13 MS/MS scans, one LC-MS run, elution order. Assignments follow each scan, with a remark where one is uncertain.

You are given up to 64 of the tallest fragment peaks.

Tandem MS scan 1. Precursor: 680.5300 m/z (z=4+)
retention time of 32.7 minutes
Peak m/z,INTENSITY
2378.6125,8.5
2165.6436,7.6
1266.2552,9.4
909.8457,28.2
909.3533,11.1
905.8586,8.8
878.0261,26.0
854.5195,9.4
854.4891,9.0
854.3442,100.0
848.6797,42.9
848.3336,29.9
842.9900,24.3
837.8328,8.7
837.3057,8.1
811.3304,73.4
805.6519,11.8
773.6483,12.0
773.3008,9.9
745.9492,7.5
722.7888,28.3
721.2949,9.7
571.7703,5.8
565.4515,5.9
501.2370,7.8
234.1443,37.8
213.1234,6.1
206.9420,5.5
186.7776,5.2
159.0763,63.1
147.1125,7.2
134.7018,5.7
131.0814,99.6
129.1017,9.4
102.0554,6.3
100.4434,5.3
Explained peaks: 147.1125 (y1 +K), 234.1443 (y2 +S), 721.2949 (y6), 722.7888 (y12^2), 909.8457 (y16^2), 811.3304 (y21^3), 854.3442 (y22^3 +E), 878.0261 (y23^3 +A), 159.0763 (b2 +SA), 129.1017 (y1-H2O), 131.0814 (a2), 501.2370 (internal ENTR), 102.0554 (imm E)
ID: SAENTRQNGSN[+0.9840]DSDRYSDNEEDSK
Certainty: 45%
Other possibilities: SAENTRQN[+0.9840]GSNDSDRYSDNEEDSK, 30%; SAEN[+0.9840]TRQNGSNDSDRYSDNEEDSK, 5%
The fragments leave the site open.

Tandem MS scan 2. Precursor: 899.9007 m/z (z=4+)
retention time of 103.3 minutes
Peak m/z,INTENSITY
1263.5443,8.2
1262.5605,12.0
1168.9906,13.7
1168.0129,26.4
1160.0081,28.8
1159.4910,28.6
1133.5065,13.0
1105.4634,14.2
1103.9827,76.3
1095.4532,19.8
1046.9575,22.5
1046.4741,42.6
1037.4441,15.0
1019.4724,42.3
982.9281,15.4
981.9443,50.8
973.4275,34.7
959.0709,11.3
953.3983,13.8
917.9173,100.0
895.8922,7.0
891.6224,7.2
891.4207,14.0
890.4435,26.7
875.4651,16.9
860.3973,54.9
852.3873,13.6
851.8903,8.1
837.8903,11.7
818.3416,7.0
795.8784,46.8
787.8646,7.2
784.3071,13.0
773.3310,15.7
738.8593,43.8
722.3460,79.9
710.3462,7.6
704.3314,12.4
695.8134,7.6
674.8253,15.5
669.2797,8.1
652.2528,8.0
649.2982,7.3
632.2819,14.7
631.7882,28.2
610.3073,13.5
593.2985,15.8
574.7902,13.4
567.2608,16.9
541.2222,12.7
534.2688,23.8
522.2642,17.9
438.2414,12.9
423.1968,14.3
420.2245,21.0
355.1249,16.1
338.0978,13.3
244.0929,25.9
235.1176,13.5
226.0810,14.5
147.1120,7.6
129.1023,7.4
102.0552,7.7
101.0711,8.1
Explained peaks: 147.1120 (y1 +K), 420.2245 (y4 +AMA), 875.4651 (y8), 438.2414 (y8^2), 574.7902 (y11^2 +SAD), 610.3073 (y12^2 +A), 674.8253 (y13^2 +E), 710.3462 (y14^2 +A), 738.8593 (y15^2 +G), 795.8784 (y16^2 +N), 860.3973 (y17^2 +E), 917.9173 (y18^2 +D), 981.9443 (y19^2 +Q), 1046.4741 (y20^2 +E), 1103.9827 (y21^2 +D), 1168.0129 (y22^2 +Q), 959.0709 (y27^3), 423.1968 (b4), 522.2642 (b5 +V), 593.2985 (b6 +A), 722.3460 (b7 +E), 890.4435 (b9 +PA), 1019.4724 (b10 +E), 1133.5065 (b11 +N), 567.2608 (b11^2), 1262.5605 (b12 +E), 631.7882 (b12^2), 695.8134 (b13^2 +Q), 129.1023 (y1-H2O), 851.8903 (y17-NH3^2), 973.4275 (y19-NH3^2), 1037.4441 (y20-H2O^2), 1095.4532 (y21-NH3^2), 1159.4910 (y22-NH3^2), 704.3314 (b7-H2O), 226.0810 (internal EN-H2O), 235.1176 (internal PH), 244.0929 (internal EN), 534.2688 (internal PHVAE), 541.2222 (internal PAENE), 669.2797 (internal PAENEQ), 101.0711 (imm Q), 102.0552 (imm E), 852.3873 (y17-NH3^2 13C)
ID: STPHVAEPAENEQDEQDENGAEASADLRADAMAK
Certainty: 99%
Other possibilities: none found
Calculated monoisotopic mass: 3595.5605 Da | Bonds covered: 22 of 33

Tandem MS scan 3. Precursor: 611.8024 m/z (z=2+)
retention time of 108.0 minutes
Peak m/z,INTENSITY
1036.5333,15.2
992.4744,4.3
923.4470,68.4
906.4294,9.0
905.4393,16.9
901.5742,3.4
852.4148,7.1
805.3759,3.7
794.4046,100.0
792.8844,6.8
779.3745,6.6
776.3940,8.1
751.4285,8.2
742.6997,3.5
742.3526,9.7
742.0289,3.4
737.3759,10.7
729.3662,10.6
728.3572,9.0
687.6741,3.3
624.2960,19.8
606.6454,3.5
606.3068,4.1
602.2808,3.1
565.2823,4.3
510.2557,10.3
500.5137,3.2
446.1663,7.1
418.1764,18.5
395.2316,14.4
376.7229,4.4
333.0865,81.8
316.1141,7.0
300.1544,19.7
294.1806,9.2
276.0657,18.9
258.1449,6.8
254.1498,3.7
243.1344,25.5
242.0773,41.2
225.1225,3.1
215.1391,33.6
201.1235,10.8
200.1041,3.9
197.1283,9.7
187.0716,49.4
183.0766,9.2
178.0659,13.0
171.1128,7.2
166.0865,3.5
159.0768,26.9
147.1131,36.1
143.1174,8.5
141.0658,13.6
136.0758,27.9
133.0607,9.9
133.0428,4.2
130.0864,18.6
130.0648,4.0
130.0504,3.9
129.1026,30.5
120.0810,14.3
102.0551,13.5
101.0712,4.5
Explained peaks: 147.1131 (y1 +K), 294.1806 (y2 +F), 395.2316 (y3 +T), 510.2557 (y4 +D), 624.2960 (y5 +N), 737.3759 (y6 +L), 794.4046 (y7 +G), 923.4470 (y8 +E), 1036.5333 (y9 +I), 187.0716 (b2 +GE), 300.1544 (b3 +I), 129.1026 (y1-H2O), 130.0864 (y1-NH3), 776.3940 (y7-H2O), 905.4393 (y8-H2O), 906.4294 (y8-NH3), 159.0768 (a2), 143.1174 (internal GL-CO), 171.1128 (internal GL), 215.1391 (internal EI-CO), 225.1225 (internal EI-H2O), 243.1344 (internal EI), 102.0551 (imm E), 120.0810 (imm F)
ID: GEIEGLNDTFK
Certainty: 99%
Other possibilities: none found
Calculated monoisotopic mass: 1221.5877 Da | Bonds covered: 9 of 10

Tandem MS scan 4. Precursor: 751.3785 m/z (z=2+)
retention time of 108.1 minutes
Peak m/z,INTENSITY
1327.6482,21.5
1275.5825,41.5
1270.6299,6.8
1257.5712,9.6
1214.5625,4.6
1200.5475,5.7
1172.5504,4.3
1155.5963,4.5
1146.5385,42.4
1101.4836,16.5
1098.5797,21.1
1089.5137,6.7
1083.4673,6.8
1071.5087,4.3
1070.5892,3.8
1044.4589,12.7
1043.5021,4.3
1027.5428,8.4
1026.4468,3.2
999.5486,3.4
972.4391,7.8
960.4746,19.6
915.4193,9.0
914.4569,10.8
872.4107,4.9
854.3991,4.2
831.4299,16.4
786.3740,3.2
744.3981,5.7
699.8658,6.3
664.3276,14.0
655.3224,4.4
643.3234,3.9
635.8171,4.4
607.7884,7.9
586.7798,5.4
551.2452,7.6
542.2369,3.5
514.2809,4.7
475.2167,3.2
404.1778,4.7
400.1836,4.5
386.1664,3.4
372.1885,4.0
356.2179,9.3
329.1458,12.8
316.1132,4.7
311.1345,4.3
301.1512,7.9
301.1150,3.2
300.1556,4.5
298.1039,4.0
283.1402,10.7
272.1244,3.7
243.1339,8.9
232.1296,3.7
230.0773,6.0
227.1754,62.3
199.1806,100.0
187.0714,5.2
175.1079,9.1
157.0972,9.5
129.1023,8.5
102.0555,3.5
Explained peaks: 175.1079 (y2 +VG), 232.1296 (y3 +G), 404.1778 (y5 +GD), 475.2167 (y6 +A), 744.3981 (y8 +RL), 831.4299 (y9 +S), 960.4746 (y10 +E), 1089.5137 (y11 +E), 1146.5385 (y12 +G), 1275.5825 (y13 +E), 227.1754 (b2 +LL), 356.2179 (b3 +E), 914.4569 (b8), 1027.5428 (b9 +L), 1098.5797 (b10 +A), 1155.5963 (b11 +G), 1270.6299 (b12 +D), 635.8171 (b12^2), 1327.6482 (b13 +G), 664.3276 (b13^2), 157.0972 (y2-H2O), 329.1458 (y4-H2O), 386.1664 (y5-H2O), 1071.5087 (y11-H2O), 1257.5712 (y13-H2O), 655.3224 (b13-H2O^2), 199.1806 (a2), 999.5486 (a9), 1070.5892 (a10), 187.0714 (internal EG), 230.0773 (internal GDG), 243.1339 (internal LE), 272.1244 (internal DGV), 298.1039 (internal EGE-H2O), 300.1556 (internal LEG), 301.1150 (internal AGDG), 316.1132 (internal EGE), 102.0555 (imm E)
ID: LLEGEESRLAGDGVG
Certainty: 99%
Other possibilities: none found
Calculated monoisotopic mass: 1500.7420 Da | Bonds covered: 12 of 14

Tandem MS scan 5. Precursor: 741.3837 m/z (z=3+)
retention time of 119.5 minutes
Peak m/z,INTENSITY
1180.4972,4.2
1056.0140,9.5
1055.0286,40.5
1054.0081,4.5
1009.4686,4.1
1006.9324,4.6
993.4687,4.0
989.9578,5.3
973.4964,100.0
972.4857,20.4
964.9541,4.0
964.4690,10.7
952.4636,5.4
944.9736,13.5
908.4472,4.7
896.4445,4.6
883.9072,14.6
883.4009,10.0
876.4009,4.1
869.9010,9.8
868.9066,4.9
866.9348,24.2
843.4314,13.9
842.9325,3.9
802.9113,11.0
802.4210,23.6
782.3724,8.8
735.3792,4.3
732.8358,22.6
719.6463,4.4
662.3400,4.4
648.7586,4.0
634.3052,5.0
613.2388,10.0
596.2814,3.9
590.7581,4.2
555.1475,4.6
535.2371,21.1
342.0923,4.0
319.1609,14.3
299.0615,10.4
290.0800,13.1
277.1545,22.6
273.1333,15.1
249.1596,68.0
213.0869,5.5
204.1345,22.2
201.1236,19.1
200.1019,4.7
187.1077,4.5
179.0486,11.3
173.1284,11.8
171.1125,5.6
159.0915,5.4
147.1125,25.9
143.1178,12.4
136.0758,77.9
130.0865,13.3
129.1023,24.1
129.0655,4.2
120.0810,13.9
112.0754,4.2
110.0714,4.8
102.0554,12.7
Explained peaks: 147.1125 (y1 +K), 204.1345 (y2 +G), 319.1609 (y3 +D), 535.2371 (y5 +SE), 634.3052 (y6 +V), 802.4210 (y16^2), 866.9348 (y17^2 +E), 973.4964 (y20^2 +GGV), 1055.0286 (y21^2 +Y), 277.1545 (b2 +IY), 129.1023 (y1-H2O), 130.0865 (y1-NH3), 187.1077 (y2-NH3), 249.1596 (a2), 735.3792 (parent-H2O^3), 102.0554 (imm E), 136.0758 (imm Y)
ID: IYGGVEGGGTRSEVLLVSEDGK
Certainty: 90%
Other possibilities: none found
Calculated monoisotopic mass: 2221.1226 Da | Bonds covered: 9 of 21

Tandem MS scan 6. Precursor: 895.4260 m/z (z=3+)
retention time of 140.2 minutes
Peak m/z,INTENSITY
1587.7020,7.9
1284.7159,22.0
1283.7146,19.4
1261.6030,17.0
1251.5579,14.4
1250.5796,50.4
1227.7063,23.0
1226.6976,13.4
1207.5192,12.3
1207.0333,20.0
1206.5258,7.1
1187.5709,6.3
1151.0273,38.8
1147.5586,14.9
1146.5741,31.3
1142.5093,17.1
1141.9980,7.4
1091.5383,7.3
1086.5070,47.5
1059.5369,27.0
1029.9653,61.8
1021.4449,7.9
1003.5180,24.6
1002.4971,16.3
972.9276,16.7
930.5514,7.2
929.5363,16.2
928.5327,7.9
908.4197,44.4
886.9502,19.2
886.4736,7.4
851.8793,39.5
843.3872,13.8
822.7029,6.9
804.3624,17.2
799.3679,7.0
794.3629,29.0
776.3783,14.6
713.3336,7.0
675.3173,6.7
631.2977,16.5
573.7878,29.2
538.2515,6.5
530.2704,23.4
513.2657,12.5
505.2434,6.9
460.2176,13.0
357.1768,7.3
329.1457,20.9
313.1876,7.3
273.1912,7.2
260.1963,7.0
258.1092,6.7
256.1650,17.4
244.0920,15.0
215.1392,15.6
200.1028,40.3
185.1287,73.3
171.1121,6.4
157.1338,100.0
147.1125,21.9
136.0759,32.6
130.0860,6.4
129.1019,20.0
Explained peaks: 147.1125 (y1 +K), 776.3783 (y6), 1059.5369 (y9 +PSV), 530.2704 (y9^2), 1146.5741 (y10 +S), 573.7878 (y10^2), 1261.6030 (y11 +D), 631.2977 (y11^2), 1587.7020 (y13 +YY), 794.3629 (y13^2), 851.8793 (y14^2 +D), 908.4197 (y15^2 +L), 1029.9653 (y17^2 +NE), 1086.5070 (y18^2 +L), 1151.0273 (y19^2 +E), 1250.5796 (y21^2 +AQ), 185.1287 (b2 +AI), 256.1650 (b3 +A), 513.2657 (b5 +QE), 129.1019 (y1-H2O), 130.0860 (y1-NH3), 1021.4449 (y17-NH3^2), 1142.5093 (y19-NH3^2), 157.1338 (a2), 200.1028 (internal AQ), 244.0920 (internal NE), 258.1092 (internal QE), 313.1876 (internal IAQ), 329.1457 (internal AQE), 357.1768 (internal ELN), 136.0759 (imm Y)
ID: AIAQELNELDYYDSPSVNARC[+57.0215]QK
Certainty: 99%
Other possibilities: none found
Calculated monoisotopic mass: 2683.2548 Da | Bonds covered: 13 of 22

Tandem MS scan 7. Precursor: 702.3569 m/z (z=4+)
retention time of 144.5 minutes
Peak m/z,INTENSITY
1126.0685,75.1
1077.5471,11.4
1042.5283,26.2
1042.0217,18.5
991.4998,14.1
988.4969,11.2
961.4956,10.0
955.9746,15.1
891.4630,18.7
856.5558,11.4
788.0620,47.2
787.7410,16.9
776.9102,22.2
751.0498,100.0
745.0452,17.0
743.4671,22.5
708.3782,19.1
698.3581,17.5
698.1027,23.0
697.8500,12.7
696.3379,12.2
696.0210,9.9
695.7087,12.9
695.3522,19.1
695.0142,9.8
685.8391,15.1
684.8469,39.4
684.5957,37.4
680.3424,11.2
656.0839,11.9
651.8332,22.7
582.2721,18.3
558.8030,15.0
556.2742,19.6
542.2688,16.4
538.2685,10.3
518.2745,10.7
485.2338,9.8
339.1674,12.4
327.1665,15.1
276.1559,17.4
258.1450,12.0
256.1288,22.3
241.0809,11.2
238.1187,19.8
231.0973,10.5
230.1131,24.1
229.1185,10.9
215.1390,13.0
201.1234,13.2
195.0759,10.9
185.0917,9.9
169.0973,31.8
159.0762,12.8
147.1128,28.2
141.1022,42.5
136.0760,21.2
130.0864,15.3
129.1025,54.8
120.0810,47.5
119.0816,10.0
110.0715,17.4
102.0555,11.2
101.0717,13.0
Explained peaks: 147.1128 (y1 +K), 276.1559 (y2 +E), 518.2745 (y4 +LE), 558.8030 (y9^2), 651.8332 (y11^2 +AD), 708.3782 (y12^2 +I), 776.9102 (y13^2 +H), 891.4630 (y15^2 +TQ), 955.9746 (y16^2 +E), 991.4998 (y17^2 +A), 1042.0217 (y18^2 +T), 695.0142 (y18^3), 1077.5471 (y19^2 +A), 1126.0685 (y20^2 +P), 751.0498 (y20^3), 684.5957 (y25^4), 169.0973 (b2 +AP), 256.1288 (b3 +S), 327.1665 (b4 +A), 556.2742 (b6 +TQ), 696.3379 (b14^2), 129.1025 (y1-H2O), 130.0864 (y1-NH3), 258.1450 (y2-H2O), 238.1187 (b3-H2O), 538.2685 (b6-H2O), 141.1022 (a2), 697.8500 (parent-H2O^4), 698.1027 (parent-NH3^4), 159.0762 (internal SA), 185.0917 (internal PS), 230.1131 (internal TQ), 231.0973 (internal ET), 485.2338 (internal PSATQ), 101.0717 (imm Q), 102.0555 (imm E), 110.0715 (imm H), 684.8469 (y25^4 13C), 695.3522 (y18^3 13C), 698.3581 (parent-NH3^4 13C), 1042.5283 (y18^2 13C)
ID: APSATQPATAETQHIADQVRSQLEEK
Certainty: 99%
Other possibilities: none found
Calculated monoisotopic mass: 2805.3893 Da | Bonds covered: 17 of 25

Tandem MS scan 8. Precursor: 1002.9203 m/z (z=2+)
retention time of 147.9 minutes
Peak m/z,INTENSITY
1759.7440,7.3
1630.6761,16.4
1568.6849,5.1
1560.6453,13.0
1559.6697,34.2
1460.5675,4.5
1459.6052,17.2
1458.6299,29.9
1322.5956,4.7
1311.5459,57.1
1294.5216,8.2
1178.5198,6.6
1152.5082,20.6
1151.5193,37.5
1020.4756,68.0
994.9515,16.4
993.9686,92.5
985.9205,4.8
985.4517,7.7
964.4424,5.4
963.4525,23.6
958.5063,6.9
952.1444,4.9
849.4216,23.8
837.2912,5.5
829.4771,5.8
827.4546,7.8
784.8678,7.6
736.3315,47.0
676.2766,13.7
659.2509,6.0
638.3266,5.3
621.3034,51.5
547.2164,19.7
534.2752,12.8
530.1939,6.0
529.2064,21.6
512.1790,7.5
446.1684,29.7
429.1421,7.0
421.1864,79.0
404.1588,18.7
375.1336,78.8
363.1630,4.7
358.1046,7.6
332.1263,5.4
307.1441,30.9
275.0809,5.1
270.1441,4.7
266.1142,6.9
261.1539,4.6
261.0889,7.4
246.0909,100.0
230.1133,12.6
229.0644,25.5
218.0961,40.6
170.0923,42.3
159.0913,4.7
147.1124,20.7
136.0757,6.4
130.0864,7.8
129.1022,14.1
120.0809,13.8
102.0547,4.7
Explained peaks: 147.1124 (y1 +K), 307.1441 (y2 +C[+57.0215]), 421.1864 (y3 +N), 534.2752 (y4 +I), 621.3034 (y5 +S), 736.3315 (y6 +D), 849.4216 (y7 +I), 963.4525 (y8 +N), 1020.4756 (y9 +G), 1151.5193 (y10 +M), 1311.5459 (y11 +C[+57.0215]), 1458.6299 (y12 +F), 1559.6697 (y13 +T), 1630.6761 (y14 +A), 1759.7440 (y15 +E), 246.0909 (b2 +NM), 375.1336 (b3 +E), 446.1684 (b4 +A), 547.2164 (b5 +T), 129.1022 (y1-H2O), 130.0864 (y1-NH3), 404.1588 (y3-NH3), 1294.5216 (y11-NH3), 229.0644 (b2-NH3), 358.1046 (b3-NH3), 429.1421 (b4-NH3), 529.2064 (b5-H2O), 530.1939 (b5-NH3), 676.2766 (b6-H2O), 837.2912 (b7-NH3), 218.0961 (a2), 261.0889 (internal ME), 275.0809 (internal NC[+57.0215]), 332.1263 (internal MEA), 102.0547 (imm E), 120.0809 (imm F)
ID: NMEATFC[+57.0215]MGNIDSINC[+57.0215]K
Certainty: 99%
Other possibilities: none found
Calculated monoisotopic mass: 2003.8209 Da | Bonds covered: 15 of 16

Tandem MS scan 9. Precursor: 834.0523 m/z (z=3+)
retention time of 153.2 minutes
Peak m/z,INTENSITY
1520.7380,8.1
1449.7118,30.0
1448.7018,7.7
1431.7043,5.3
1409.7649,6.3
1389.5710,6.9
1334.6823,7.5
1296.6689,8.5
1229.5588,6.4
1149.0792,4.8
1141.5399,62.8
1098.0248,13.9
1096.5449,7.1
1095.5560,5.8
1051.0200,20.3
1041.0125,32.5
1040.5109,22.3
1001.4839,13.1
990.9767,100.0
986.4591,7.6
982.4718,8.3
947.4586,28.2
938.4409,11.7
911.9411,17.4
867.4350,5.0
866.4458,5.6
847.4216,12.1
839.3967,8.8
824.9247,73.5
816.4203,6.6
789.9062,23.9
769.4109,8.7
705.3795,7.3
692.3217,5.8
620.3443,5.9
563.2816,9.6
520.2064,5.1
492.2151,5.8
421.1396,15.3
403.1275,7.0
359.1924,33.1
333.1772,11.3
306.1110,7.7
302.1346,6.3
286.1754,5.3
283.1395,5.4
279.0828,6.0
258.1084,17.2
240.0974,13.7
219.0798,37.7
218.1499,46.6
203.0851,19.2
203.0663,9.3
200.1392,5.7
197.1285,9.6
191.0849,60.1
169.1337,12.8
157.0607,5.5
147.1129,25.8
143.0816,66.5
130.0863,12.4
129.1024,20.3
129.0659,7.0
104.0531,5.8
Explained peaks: 789.9062 (y12^2), 847.4216 (y13^2 +D), 911.9411 (y14^2 +E), 947.4586 (y15^2 +A), 990.9767 (y16^2 +S), 1040.5109 (y17^2 +V), 1098.0248 (y18^2 +D), 1141.5399 (y19^2 +S), 219.0798 (b2 +SM), 306.1110 (b3 +S), 421.1396 (b4 +D), 520.2064 (b5 +V), 982.4718 (y16-NH3^2), 403.1275 (b4-H2O), 191.0849 (a2), 492.2151 (a5), 203.0663 (internal SD), 302.1346 (internal SDV), 104.0531 (imm M), 1041.0125 (y17^2 13C)
ID: SMSDVSAEDVQNLRQLRYEEM
Certainty: 90%
Other possibilities: none found
Calculated monoisotopic mass: 2499.1370 Da | Bonds covered: 8 of 20

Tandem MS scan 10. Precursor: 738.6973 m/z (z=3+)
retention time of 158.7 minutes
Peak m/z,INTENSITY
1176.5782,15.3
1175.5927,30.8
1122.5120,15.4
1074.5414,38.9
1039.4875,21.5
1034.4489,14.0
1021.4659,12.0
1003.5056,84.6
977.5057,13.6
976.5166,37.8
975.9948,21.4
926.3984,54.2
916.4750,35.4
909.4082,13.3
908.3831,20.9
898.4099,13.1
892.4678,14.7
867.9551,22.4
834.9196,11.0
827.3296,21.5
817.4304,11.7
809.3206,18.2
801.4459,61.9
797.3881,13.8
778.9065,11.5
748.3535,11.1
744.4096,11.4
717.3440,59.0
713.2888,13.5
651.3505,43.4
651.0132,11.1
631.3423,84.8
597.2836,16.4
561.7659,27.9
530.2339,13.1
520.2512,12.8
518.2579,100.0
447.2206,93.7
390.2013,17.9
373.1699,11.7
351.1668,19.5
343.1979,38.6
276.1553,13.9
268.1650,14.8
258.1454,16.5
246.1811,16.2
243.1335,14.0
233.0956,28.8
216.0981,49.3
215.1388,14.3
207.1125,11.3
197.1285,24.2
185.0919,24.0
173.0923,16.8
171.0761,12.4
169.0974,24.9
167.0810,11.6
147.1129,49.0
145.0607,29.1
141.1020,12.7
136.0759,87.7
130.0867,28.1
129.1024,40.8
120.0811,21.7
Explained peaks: 147.1129 (y1 +K), 276.1553 (y2 +E), 390.2013 (y3 +N), 447.2206 (y4 +G), 518.2579 (y5 +A), 631.3423 (y6 +L), 801.4459 (y8 +GL), 916.4750 (y9 +D), 1003.5056 (y10 +S), 1074.5414 (y11 +A), 1175.5927 (y12 +T), 145.0607 (b2 +SG), 216.0981 (b3 +A), 713.2888 (b8), 827.3296 (b10 +GG), 926.3984 (b11 +V), 1039.4875 (b12 +L), 129.1024 (y1-H2O), 130.0867 (y1-NH3), 258.1454 (y2-H2O), 373.1699 (y3-NH3), 809.3206 (b10-H2O), 908.3831 (b11-H2O), 1021.4659 (b12-H2O), 898.4099 (a11), 173.0923 (internal TA), 197.1285 (internal LT-H2O), 215.1388 (internal LT), 136.0759 (imm Y)
ID: SGAYGGGYGGVLTASDGLLAGNEK
Certainty: 99%
Other possibilities: none found
Calculated monoisotopic mass: 2213.0600 Da | Bonds covered: 16 of 23

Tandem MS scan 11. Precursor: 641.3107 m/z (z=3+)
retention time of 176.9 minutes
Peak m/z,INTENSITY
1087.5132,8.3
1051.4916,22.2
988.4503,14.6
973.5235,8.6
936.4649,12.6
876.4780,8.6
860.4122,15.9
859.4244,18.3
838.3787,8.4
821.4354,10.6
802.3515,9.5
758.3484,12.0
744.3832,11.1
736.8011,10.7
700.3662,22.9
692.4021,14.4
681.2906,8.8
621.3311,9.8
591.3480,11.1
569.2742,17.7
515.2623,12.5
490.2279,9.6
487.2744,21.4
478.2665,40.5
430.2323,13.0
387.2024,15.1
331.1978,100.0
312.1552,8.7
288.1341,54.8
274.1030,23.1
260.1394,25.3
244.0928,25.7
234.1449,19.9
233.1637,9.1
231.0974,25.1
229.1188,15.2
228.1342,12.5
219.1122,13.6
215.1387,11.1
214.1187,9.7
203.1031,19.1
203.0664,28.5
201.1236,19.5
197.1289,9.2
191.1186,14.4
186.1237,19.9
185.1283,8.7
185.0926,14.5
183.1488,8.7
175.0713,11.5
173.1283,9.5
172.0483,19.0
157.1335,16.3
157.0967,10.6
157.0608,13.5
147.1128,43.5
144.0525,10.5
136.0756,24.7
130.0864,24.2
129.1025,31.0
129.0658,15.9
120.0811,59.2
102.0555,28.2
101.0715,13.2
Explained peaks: 147.1128 (y1 +K), 234.1449 (y2 +S), 331.1978 (y3 +P), 478.2665 (y4 +F), 591.3480 (y5 +L), 692.4021 (y6 +T), 821.4354 (y7 +E), 936.4649 (y8 +D), 1051.4916 (y9 +D), 288.1341 (b2 +TW), 387.2024 (b3 +V), 515.2623 (b4 +Q), 758.3484 (b6 +DQ), 129.1025 (y1-H2O), 130.0864 (y1-NH3), 157.0967 (y3-H2O^2), 260.1394 (a2), 185.0926 (internal PS), 197.1289 (internal TL-H2O), 201.1236 (internal LD-CO), 203.1031 (internal ET-CO), 215.1387 (internal TL), 228.1342 (internal VQ), 229.1188 (internal LD), 231.0974 (internal ET), 244.0928 (internal QD), 101.0715 (imm Q), 102.0555 (imm E), 120.0811 (imm F)
ID: TWVQDQLDDETLFPSK
Certainty: 99%
Other possibilities: none found
Calculated monoisotopic mass: 1920.9105 Da | Bonds covered: 13 of 15

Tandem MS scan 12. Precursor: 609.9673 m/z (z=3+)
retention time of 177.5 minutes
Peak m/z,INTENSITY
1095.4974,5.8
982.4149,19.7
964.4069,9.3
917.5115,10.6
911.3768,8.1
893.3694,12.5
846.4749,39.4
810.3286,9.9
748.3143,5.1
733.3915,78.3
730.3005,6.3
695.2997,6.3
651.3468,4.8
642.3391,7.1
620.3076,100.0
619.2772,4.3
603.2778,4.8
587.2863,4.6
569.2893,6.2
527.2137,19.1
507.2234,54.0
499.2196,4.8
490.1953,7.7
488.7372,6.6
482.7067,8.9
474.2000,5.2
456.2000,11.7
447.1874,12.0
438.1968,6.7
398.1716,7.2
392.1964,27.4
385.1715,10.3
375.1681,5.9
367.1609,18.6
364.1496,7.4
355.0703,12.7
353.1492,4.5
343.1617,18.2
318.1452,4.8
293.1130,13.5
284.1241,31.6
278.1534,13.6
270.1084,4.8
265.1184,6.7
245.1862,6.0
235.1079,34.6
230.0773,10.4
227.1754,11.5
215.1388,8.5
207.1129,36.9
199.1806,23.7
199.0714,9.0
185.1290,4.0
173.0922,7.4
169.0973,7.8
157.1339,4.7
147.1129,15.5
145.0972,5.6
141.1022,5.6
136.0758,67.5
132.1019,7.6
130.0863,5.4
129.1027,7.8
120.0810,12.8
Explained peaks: 147.1129 (y1 +K), 278.1534 (y2 +M), 392.1964 (y3 +N), 507.2234 (y4 +D), 620.3076 (y5 +L), 733.3915 (y6 +L), 846.4749 (y7 +L), 917.5115 (y8 +A), 651.3468 (y12^2), 235.1079 (b2 +YA), 398.1716 (b3 +Y), 527.2137 (b4 +E), 695.2997 (b6 +PA), 810.3286 (b7 +D), 911.3768 (b8 +T), 982.4149 (b9 +A), 1095.4974 (b10 +L), 129.1027 (y1-H2O), 130.0863 (y1-NH3), 375.1681 (y3-NH3), 490.1953 (y4-NH3), 603.2778 (y5-NH3), 642.3391 (y12-H2O^2), 893.3694 (b8-H2O), 964.4069 (b9-H2O), 207.1129 (a2), 499.2196 (a4), 141.1022 (internal PA-CO), 145.0972 (internal TA-CO), 157.1339 (internal AL-CO), 169.0973 (internal PA), 173.0922 (internal TA), 185.1290 (internal AL), 199.1806 (internal LL-CO), 227.1754 (internal LL), 230.0773 (internal DN), 265.1184 (internal YE-CO), 284.1241 (internal PAD), 293.1130 (internal YE), 343.1617 (internal LDN), 364.1496 (internal AYE), 385.1715 (internal PADT), 474.2000 (internal LDNM), 569.2893 (internal PADTAL), 136.0758 (imm Y)
ID: YAYEPADTALLLDNMK
Certainty: 99%
Other possibilities: none found
Calculated monoisotopic mass: 1826.8761 Da | Bonds covered: 13 of 15

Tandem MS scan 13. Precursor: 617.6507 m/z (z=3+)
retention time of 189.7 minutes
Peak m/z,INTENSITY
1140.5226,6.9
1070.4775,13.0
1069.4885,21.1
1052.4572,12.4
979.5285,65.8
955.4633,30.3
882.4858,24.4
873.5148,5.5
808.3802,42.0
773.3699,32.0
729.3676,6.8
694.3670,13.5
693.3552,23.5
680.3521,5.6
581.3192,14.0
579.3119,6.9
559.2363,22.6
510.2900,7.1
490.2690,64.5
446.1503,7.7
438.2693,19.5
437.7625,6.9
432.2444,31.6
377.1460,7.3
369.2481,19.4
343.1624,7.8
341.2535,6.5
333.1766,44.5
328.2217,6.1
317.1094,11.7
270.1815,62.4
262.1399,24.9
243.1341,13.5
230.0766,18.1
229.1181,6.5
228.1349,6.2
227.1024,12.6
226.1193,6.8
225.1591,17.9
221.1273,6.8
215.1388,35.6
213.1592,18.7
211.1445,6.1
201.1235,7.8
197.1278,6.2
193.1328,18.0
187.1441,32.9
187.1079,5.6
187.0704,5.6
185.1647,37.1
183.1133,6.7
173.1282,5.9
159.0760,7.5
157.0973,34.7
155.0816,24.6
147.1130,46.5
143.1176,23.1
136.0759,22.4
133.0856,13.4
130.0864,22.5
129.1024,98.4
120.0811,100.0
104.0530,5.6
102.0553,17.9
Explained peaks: 147.1130 (y1 +K), 262.1399 (y2 +D), 333.1766 (y3 +A), 432.2444 (y4 +V), 579.3119 (y5 +F), 693.3552 (y6 +N), 808.3802 (y7 +D), 955.4633 (y8 +F), 1069.4885 (y9 +N), 1140.5226 (y10 +A), 157.0973 (b2 +GV), 270.1815 (b3 +L), 369.2481 (b4 +V), 130.0864 (y1-NH3), 1052.4572 (y9-NH3), 694.3670 (b7-NH3), 129.1024 (a2), 341.2535 (a4), 159.0760 (internal DA-CO), 185.1647 (internal VL-CO), 187.0704 (internal DA), 213.1592 (internal VL), 228.1349 (internal LN), 230.0766 (internal ND), 343.1624 (internal LND), 377.1460 (internal NFD), 120.0811 (imm F)
ID: GVLVLNDANFDNFVADK
Certainty: 99%
Other possibilities: none found
Calculated monoisotopic mass: 1849.9210 Da | Bonds covered: 13 of 16
Probable second peptide in the scan: TILESNDVPGMLAYSLK [z=3] - 215.1388 (b2), 328.2217 (b3), 510.2900 (y4), 773.3699 (b7), 979.5285 (y9)

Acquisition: Taxonomy: Homo sapiens. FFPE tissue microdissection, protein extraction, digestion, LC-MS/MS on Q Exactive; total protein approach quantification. Recorded for this sample: material: colorectal tissue, microdissected cells (FFPE); clinical group: cancer. Spectra were acquired by HCD fragmentation.